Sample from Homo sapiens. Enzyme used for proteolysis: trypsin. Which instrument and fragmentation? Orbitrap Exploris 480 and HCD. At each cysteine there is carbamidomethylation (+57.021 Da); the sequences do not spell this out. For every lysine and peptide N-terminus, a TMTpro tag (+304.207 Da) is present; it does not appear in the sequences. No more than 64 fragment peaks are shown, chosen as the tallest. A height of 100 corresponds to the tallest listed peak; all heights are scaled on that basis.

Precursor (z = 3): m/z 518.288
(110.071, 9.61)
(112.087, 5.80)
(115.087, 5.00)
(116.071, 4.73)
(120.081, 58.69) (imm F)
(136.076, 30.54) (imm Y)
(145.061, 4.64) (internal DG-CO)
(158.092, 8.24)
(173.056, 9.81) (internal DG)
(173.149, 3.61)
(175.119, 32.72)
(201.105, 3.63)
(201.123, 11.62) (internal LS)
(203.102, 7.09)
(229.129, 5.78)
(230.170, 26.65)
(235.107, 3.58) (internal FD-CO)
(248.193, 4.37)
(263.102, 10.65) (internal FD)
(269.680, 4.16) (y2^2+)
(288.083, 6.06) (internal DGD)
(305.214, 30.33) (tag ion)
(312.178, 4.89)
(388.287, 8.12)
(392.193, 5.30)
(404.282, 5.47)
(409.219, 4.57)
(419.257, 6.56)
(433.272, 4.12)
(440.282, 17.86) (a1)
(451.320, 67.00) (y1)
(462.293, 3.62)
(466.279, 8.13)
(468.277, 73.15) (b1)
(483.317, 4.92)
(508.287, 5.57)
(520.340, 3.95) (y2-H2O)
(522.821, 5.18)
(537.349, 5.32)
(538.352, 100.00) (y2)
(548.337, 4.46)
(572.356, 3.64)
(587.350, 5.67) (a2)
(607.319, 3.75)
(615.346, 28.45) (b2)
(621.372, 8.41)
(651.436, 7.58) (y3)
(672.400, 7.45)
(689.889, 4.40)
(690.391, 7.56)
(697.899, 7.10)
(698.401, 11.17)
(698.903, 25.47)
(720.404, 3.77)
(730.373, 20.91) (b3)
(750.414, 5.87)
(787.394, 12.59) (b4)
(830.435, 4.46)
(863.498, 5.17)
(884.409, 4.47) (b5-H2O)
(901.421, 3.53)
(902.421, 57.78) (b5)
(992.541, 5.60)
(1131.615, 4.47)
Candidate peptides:
  YFDGDLSK (0.99)
Calculated mass: 1551.8430 Da
Explained intensity: 65%
Cleavages seen: 7 of 7
From protein: Glucosamine-6-phosphate deaminase 2 (GNPDA2, Q8TDQ7)
Observed mass: 1551.842 Da
Residues the ladder does not order: none
Looks chimeric with: VRELELVYAR, 3+, precursor 517.98. Ions: 175.119 y1; 409.219 y3; 508.287 y4; 621.372 y5; 750.414 y6; 863.498 y7; 992.541 y8